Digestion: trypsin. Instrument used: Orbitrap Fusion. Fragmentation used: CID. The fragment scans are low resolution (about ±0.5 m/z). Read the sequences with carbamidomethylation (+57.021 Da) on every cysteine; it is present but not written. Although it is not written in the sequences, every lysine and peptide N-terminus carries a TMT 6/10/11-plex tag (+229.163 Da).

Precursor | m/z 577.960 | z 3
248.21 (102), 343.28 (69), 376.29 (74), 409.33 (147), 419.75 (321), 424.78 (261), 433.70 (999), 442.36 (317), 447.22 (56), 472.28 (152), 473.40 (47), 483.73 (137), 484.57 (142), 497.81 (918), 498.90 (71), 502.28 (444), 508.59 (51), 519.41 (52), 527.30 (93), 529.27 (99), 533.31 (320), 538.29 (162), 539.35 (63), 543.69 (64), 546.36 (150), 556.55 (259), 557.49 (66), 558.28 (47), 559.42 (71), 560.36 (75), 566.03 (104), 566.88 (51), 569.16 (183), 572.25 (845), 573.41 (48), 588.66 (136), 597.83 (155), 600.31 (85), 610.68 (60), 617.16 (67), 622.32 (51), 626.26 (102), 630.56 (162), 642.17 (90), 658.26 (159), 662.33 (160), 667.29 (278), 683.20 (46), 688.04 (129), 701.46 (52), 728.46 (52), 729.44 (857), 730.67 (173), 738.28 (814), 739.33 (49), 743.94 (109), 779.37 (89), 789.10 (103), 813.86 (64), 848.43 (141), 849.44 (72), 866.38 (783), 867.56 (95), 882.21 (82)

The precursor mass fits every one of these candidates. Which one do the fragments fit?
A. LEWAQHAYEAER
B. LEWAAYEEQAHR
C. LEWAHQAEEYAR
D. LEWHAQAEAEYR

Option: C; peptide: LEWAHQAEEYAR. Tally of matched b and y ions: 11 for A, 7 for B, 18 for C and 13 for D.

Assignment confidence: firm
Assigned peaks: b1 (343.28), y3 (409.33), y7^2+ or b5^2+ (433.70), b2 (472.28), b2 13C (473.40), b6^2+ (497.81), y8^2+ (502.28), b7^2+ (533.31), y4 (538.29), y4 13C (539.35), precursor-18^3+ (572.25), b8^2+ (597.83), b3 (658.26), b9^2+ (662.33), y5 (667.29), b4 (729.44), y6 (738.28), y6 13C (739.33), b10^2+ (743.94), b11^2+ (779.37), b5-18 (848.43), b5-18 13C (849.44), y7 (866.38), y7 13C (867.56)